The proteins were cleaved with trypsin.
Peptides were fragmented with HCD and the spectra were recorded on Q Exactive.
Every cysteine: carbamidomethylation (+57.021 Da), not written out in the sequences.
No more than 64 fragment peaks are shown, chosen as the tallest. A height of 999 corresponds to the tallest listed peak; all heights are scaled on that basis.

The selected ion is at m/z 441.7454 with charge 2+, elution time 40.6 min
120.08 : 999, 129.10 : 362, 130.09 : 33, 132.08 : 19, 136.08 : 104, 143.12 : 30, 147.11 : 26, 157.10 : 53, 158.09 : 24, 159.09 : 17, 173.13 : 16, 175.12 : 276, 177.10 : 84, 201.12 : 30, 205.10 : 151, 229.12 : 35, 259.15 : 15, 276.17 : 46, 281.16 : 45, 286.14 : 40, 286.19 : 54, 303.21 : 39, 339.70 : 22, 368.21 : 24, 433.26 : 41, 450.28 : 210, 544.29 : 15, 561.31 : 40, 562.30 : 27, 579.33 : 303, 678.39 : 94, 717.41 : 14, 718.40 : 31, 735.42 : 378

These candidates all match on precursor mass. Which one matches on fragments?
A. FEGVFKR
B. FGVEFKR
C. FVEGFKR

Answer B: FGVEFKR. Totals of matched b and y ions: 5 for A, 9 for B and 5 for C.

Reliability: near certain, 99%
Peak annotations: 120.08 -> imm F; 129.10 -> GV-CO internal; 157.10 -> GV internal; 158.09 -> y(1)-NH3+; 175.12 -> y(1)+; 177.10 -> a(2)+; 201.12 -> VE-CO internal; 205.10 -> b(2)+; 229.12 -> VE internal; 276.17 -> a(3)+; 281.16 -> y(4)-H2O++; 286.14 -> GVE internal; 286.19 -> y(2)-NH3+; 303.21 -> y(2)+; 339.70 -> y(5)++; 368.21 -> y(6)++; 433.26 -> y(3)-NH3+; 450.28 -> y(3)+; 561.31 -> y(4)-H2O+; 562.30 -> y(4)-NH3+; 579.33 -> y(4)+; 678.39 -> y(5)+; 717.41 -> y(6)-H2O+; 718.40 -> y(6)-NH3+; 735.42 -> y(6)+